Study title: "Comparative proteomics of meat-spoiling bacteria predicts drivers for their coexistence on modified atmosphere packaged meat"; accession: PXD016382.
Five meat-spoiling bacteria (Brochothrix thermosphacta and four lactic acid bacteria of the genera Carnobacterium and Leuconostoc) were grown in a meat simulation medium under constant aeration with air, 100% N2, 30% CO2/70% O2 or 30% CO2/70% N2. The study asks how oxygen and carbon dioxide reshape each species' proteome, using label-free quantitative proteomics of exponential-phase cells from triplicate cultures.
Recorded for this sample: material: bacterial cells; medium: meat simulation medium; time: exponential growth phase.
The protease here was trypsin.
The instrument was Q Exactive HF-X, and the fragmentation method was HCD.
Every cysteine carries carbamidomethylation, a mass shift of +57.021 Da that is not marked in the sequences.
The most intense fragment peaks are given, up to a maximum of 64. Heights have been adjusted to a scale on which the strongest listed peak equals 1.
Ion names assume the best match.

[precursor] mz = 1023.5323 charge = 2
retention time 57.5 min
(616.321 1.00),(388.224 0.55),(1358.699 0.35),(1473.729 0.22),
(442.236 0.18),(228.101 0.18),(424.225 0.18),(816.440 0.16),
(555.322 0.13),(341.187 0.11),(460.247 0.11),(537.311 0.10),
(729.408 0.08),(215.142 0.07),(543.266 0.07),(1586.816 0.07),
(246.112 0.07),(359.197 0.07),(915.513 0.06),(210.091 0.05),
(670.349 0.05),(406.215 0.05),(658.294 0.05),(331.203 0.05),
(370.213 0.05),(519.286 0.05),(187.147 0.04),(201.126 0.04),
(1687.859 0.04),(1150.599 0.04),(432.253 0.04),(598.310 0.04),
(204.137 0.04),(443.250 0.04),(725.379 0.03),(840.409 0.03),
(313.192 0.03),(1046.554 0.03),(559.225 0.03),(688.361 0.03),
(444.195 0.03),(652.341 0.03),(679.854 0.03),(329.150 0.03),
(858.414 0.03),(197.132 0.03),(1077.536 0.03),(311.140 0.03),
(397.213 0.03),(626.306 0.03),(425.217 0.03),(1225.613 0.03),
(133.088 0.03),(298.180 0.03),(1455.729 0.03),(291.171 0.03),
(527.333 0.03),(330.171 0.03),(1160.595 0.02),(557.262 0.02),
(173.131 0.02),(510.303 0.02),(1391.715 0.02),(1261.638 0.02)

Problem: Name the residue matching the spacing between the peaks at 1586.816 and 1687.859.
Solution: Peak-to-peak difference 101.043; matches threonine (T), residue mass 101.048.

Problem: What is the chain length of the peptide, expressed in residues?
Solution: Number of residues: 20.

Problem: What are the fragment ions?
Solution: 204.137 y2+ +GK | 291.171 y3+ +S | 388.224 y4+ +P | 616.321 y6+ +PM | 729.408 y7+ +I | 816.440 y8+ +S | 915.513 y9+ +V | 1046.554 y10+ +M | 1160.595 y11+ +N | 1261.638 y12+ +T | 1358.699 y13+ +P | 679.854 y13++ | 1473.729 y14+ +D | 1586.816 y15+ +I | 1687.859 y16+ +T | 246.112 b3+ +GST | 359.197 b4+ +L | 460.247 b5+ +T | 688.361 b7+ +ID | 370.213 y4-H2O+ | 598.310 y6-H2O+ | 1455.729 y14-H2O+ | 228.101 b3-H2O+ | 341.187 b4-H2O+ | 442.236 b5-H2O+ | 555.322 b6-H2O+ | 670.349 b7-H2O+ | 331.203 a4+ | 432.253 a5+ | 173.131 SI-CO internal | 187.147 TL-CO internal | 197.132 TL-H2O internal | 201.126 SI internal | 215.142 TL internal | 298.180 SIP internal | 330.171 TID internal | 444.195 PTNM internal | 543.266 PTNMV internal

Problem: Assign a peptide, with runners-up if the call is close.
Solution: GSTLTIDPTNMVSIPMPSGK
Probability correct: 99%

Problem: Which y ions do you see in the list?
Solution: y2, y3, y4, y6, y7, y8, y9, y10, y11, y12, y13, y14, y15 and y16.